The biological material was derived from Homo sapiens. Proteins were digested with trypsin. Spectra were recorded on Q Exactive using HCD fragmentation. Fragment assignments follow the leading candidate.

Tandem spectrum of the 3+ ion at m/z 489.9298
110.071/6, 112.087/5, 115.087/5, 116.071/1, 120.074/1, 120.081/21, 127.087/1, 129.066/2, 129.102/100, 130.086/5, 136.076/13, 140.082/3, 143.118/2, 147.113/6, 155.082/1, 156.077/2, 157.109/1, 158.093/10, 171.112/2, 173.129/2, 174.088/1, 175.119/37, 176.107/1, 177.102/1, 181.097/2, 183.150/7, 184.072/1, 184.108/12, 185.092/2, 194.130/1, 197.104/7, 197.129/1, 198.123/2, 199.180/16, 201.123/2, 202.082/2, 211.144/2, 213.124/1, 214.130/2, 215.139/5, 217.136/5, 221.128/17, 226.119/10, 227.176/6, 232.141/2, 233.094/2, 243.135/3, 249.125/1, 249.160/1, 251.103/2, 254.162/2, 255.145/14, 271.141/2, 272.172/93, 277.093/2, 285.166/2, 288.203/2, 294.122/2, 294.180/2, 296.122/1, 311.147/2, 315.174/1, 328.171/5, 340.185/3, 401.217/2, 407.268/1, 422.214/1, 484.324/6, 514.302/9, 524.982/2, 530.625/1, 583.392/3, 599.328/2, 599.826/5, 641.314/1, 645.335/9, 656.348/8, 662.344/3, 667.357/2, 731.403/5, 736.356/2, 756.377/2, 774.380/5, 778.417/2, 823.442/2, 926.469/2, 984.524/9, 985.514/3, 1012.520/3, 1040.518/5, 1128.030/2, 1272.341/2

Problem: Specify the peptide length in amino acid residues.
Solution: 12 residues in total.

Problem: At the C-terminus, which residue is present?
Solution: R, that is, arginine.

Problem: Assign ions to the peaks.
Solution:
m/z 175.12: y1 +R
m/z 272.17: y2 +P
m/z 401.22: y3 +E
m/z 514.30: y4 +I
m/z 645.34: y5 +M
m/z 774.38: y6 +E
m/z 984.52: y8 +PL
m/z 599.33: y10++ +GR
m/z 656.35: y11++ +N
m/z 271.14: b2 +(+57.02)-VN
m/z 823.44: b7
m/z 157.11: y1-H2O
m/z 158.09: y1-NH3
m/z 254.16: y2-H2O
m/z 255.15: y2-NH3
m/z 756.38: y6-H2O
m/z 129.10: a1
m/z 183.15: internal PL-CO
m/z 211.14: internal PL
m/z 214.13: internal GR
m/z 215.14: internal LE-CO
m/z 243.14: internal LE
m/z 328.17: internal NGR
m/z 340.19: internal PLE
m/z 112.09: imm R-NH3

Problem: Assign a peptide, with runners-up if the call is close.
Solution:
1. (+57.02)-VNGRPLEMIEPR (high)

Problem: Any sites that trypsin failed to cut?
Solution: The peptide contains none.

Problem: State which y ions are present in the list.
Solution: y1, y2, y3, y4, y5, y6, y8, y10 and y11.

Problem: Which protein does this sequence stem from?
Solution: Small ribosomal subunit protein uS9 (RPS16, P62249), residues 34 to 45.

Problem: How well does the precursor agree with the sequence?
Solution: That is an error of +0.8 ppm, since the calculated m/z is 489.9294.